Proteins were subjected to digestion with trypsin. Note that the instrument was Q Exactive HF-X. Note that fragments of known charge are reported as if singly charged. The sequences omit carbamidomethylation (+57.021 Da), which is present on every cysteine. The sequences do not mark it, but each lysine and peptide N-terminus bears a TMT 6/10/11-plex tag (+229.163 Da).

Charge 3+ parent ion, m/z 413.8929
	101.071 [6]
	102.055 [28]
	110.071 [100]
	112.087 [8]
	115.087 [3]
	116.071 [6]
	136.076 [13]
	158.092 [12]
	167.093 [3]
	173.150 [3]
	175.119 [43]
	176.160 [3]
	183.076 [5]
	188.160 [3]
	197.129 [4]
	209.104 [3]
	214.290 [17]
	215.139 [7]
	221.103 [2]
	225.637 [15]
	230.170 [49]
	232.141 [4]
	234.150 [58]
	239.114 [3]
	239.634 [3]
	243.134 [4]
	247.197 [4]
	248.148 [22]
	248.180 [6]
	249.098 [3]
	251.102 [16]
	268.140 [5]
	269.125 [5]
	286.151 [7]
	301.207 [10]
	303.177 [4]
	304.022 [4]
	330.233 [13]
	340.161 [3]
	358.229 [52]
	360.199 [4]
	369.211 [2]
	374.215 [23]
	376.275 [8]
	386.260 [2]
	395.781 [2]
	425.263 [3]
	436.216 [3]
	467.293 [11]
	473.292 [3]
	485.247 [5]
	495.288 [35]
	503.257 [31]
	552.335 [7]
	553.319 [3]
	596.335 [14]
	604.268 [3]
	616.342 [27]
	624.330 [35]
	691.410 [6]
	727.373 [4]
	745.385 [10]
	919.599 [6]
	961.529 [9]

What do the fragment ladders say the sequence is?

Precursor (3+) at m/z 413.8929: neutral mass 1238.657 Da.

Here is the y series, read from the C-terminus and starting from water plus a proton (19.018):
y1 175.119: +156.101 = R
y2 303.177: +128.058 = Q
y3 374.215: +71.038 = A
y4 503.257: +129.042 = E
y5 616.342: +113.085 = L/I
y6 745.385: +129.043 = E
What remains between the final y ion and the whole peptide (MH+)? 494.28 = possibly H + Q, after taking off the terminal +229.16 (order not shown)

Stepping through the b ions from the N-terminus, beginning from a proton (1.007):
b1 358.229: +357.222 = Q with the terminal +229.16
b2 495.288: +137.059 = H
b3 624.330: +129.042 = E

The matched sequence, QHELEAQR, has a theoretical mass of 1238.657 Da. These steps cannot tell L from I.

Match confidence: 0.99
Fragment ions: y1 175.119; y2 303.177; y3 374.215; y4 503.257; y5 616.342; y6 745.385; b1 358.229; b2 495.288; b2++ 248.148; b3 624.330; b4++ 369.211; y1-NH3 158.092; y2-NH3 286.151; y4-H2O 485.247; y6-H2O 727.373; b2-NH3++ 239.634; a1 330.233; a2 467.293; a3 596.335; int EL-CO 215.139; int EL 243.134; Imm-Q 101.071; Imm-E 102.055; Imm-H 110.071; Imm-R-NH3 112.087; tag ion 230.170